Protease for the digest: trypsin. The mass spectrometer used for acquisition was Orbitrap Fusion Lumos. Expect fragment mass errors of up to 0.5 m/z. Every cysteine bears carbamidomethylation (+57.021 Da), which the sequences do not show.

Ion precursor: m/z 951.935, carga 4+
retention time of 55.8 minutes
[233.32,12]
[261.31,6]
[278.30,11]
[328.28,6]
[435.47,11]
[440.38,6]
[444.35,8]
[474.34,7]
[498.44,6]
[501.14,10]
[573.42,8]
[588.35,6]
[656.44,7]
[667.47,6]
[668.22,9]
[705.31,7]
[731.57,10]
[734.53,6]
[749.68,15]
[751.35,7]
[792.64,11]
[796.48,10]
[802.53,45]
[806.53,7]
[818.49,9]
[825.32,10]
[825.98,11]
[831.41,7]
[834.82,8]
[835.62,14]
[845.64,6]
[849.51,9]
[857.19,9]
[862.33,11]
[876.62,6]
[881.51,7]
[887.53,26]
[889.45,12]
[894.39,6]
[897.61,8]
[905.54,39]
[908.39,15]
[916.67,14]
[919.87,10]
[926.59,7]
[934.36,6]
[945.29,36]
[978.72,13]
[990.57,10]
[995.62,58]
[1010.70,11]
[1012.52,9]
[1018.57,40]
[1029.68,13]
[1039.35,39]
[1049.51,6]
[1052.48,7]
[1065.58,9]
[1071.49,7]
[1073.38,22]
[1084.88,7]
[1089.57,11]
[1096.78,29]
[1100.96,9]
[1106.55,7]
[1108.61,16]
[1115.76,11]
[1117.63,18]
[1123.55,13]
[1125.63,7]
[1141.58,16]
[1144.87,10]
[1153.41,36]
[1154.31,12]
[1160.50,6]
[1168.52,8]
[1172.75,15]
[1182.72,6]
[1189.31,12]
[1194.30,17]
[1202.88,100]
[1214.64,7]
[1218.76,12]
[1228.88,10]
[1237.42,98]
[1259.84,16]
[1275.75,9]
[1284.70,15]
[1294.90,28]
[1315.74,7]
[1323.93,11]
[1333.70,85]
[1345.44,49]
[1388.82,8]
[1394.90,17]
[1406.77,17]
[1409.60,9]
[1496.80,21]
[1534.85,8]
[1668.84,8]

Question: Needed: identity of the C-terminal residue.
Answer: Arginine, R.

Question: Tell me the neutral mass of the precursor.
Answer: Applying (m/z − 1.00728) × 4 yields 3803.711 Da.

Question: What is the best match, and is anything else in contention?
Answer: YNLTLEDYEPYPDDGMGYGDYPKLPNKSQHER [firm, 99%]

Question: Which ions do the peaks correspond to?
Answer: b2+ 278.30, b4-H2O+ 474.34, y8++ 498.44, b5-NH3+ 588.35, y5+ 656.44, y11++ 667.47, y19+++ 731.57, b6+ 734.53, y21+++ 802.53, y13++ 806.53, b7-H2O+ 831.41, b7+ 849.51, y7-NH3+ 881.51, y15++ 916.67, y16++ 945.29, y8+ 995.62, y17++ 1010.70, b8+ 1012.52, y18++ 1039.35, y19++ 1096.78, y9+ 1108.61, b9-H2O+ 1123.55, b9+ 1141.58, y21++ 1202.88, y31+++ 1214.64, y10-H2O+ 1218.76, y11-H2O+ 1315.74, y11+ 1333.70, y12+ 1496.80, y14+ 1668.84

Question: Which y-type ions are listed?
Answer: y5, y8, y9, y11, y12, y13, y14, y15, y16, y17, y18, y19, y21 and y31.

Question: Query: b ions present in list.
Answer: b2, b6, b7, b8 and b9.